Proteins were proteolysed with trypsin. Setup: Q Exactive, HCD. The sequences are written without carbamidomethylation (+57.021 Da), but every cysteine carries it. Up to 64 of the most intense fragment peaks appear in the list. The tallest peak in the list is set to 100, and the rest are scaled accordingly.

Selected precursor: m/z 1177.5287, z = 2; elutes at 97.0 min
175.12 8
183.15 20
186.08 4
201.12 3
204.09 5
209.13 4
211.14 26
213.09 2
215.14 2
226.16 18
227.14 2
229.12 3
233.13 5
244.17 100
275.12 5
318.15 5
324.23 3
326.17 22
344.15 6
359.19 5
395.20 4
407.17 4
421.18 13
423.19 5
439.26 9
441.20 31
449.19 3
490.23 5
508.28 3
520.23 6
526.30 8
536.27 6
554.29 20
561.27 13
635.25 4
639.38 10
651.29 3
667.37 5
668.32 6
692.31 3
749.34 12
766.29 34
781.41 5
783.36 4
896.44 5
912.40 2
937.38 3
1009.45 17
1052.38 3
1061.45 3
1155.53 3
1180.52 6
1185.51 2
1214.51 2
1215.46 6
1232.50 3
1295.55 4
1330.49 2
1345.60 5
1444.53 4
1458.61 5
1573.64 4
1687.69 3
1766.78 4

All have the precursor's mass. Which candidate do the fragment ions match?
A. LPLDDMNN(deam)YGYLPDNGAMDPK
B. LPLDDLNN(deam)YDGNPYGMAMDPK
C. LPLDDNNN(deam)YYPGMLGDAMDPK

Answer: B
Matching the b and y ions to the spectrum gives 8 for A, 21 for B and 9 for C.

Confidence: 99%
Peak assignments:
183.15 → a2
201.12 → int(LD-CO)
211.14 → b2
213.09 → int(DP)
226.16 → y2-H2O
227.14 → y2-NH3
229.12 → int(LD)
244.17 → y2
318.15 → int(PYG)
324.23 → b3
326.17 → int(PLD)
344.15 → int(LDD)
359.19 → y3
439.26 → b4
441.20 → int(PLDD)
449.19 → int(PYGM)
490.23 → y4
520.23 → int(PYGMA)
536.27 → b5-H2O
554.29 → b5
561.27 → y5
639.38 → a6
667.37 → b6
668.32 → int(PLDDLN)
692.31 → y6
749.34 → y7
781.41 → b7
896.44 → b8
912.40 → y8
1009.45 → y9
1180.52 → y11
1295.55 → y12
1345.60 → b12
1458.61 → y13
1573.64 → y14
1687.69 → y15